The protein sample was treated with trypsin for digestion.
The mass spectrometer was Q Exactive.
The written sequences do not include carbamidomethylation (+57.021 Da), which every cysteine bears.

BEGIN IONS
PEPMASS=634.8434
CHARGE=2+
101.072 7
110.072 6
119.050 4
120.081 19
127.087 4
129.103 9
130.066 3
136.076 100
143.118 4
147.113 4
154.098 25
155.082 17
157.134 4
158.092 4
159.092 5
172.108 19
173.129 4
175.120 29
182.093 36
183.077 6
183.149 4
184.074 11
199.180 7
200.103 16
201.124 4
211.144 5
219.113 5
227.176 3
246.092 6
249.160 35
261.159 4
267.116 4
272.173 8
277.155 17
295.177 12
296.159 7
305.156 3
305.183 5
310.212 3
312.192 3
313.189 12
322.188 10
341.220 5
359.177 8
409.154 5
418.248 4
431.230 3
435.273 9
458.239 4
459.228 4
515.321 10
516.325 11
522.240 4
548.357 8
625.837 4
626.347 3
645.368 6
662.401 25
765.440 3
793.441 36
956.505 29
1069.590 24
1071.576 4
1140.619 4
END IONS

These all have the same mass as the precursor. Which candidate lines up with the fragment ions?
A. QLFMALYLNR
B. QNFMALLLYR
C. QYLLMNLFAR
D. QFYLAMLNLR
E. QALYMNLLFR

E; QALYMNLLFR.

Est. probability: 99%
Ion assignments: imm. Y = 136.076; b2-H2O = 182.093; y6 = 793.441; int LY-CO = 249.160; y7 = 956.505; y1 = 175.120; y5 = 662.401; y8 = 1069.590; imm. F = 120.081; a2 = 172.108; int LY = 277.155; b2 = 200.103; b3 = 313.189; b3-H2O = 295.177; y2 = 322.188; y3 = 435.273; int MNL = 359.177; y4 = 548.357; a1 = 101.072; int LL-CO = 199.180; b3-NH3 = 296.159; int MN = 246.092; y5-NH3 = 645.368; b2-NH3 = 183.077; int YMN = 409.154; int NLL = 341.220; b4-NH3 = 459.228; y1-NH3 = 158.092; y3-NH3 = 418.248; precursor-H2O(2+) = 625.837; int LF = 261.159; int LYMN = 522.240; y9 = 1140.619; b4-H2O = 458.239; int LL = 227.176